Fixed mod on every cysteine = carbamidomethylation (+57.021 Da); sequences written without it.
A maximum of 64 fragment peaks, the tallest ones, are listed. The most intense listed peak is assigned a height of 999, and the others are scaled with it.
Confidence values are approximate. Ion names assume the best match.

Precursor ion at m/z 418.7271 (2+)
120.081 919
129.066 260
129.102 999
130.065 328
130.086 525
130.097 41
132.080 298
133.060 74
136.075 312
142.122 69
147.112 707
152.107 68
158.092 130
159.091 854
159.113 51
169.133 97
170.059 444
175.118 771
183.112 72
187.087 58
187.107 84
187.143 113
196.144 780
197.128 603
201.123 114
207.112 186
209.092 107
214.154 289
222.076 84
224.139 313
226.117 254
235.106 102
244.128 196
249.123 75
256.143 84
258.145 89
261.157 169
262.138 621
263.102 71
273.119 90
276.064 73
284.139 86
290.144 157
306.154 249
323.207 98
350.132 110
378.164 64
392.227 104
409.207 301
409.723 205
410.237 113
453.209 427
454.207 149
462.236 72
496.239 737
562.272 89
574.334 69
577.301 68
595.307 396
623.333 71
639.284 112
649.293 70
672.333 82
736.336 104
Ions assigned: y1-H2O (129.10), Imm-F (120.08), y4 (496.24), y1 (147.11), y2 (262.14), y1-NH3 (130.09), y5 (595.31), b2-H2O (224.14), y3 (409.21), a2 (214.15), p-H2O²⁺ (409.72), y2-H2O (244.13), b4-H2O (410.24), int(SFD) (350.13), b3-H2O (323.21), b6-H2O (672.33), y5-H2O (577.30)
ID: QIVSFDK
Assignment confidence: 0.99
Next best: none found
PTMs: none
Chemical formula: C38H61N9O12
Monoisotopic mass: 835.4440 Da
Residues the ladder does not order: Q1-I2

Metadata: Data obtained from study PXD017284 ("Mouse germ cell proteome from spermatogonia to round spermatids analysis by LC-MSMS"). Sampled organism(s): Mus musculus. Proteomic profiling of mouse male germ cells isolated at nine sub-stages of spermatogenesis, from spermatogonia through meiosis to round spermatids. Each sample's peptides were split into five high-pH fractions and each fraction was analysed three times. Experimental condition: material: male germ cells; fraction: fraction 2. The protease used was trypsin. Spectra were acquired by HCD fragmentation; the instrument was Q Exactive HF.